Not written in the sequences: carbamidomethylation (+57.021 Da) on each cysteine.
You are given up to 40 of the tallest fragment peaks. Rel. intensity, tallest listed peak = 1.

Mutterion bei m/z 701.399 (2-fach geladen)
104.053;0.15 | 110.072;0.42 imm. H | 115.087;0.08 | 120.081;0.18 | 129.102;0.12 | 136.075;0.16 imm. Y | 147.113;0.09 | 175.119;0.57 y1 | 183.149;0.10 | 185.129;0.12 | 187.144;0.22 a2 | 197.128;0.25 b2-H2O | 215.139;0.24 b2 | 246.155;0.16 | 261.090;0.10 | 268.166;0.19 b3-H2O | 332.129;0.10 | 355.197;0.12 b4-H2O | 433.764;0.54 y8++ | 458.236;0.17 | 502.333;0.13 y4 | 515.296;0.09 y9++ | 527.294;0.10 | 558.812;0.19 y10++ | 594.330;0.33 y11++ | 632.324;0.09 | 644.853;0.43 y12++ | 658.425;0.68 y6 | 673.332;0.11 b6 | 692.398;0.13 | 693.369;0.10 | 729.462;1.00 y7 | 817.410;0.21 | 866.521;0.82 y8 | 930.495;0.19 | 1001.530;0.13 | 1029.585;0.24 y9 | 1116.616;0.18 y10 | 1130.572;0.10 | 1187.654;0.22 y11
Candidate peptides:
#1 ITASYHAGVLTLR	almost certain
PTMs: none
Elemental formula: C63H104N18O18
Theoretical neutral mass: 1400.7776 Da
Intensity explained: 75%
Bond coverage: 9 of 12
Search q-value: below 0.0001
From protein: Molecular chaperone Hsp18 (Small heat shock protein) (Hsp18, Q0RIJ5)
Protein positions: 105-117
Protein's organism: Frankia alni
Measured neutral mass: 1400.783 Da
Likely interfering peptide: AAMEALNADLQEK (2+), giving y1 147.11, y5 632.32, y7 817.41, y8 930.50, y9 1001.53, y10 1130.57

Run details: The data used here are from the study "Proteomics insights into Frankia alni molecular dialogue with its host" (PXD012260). Sample: Frankia alni ACN14a. The sample: strain: ACN14a. The peptides result from digestion with trypsin. For these measurements the instrument was Q Exactive.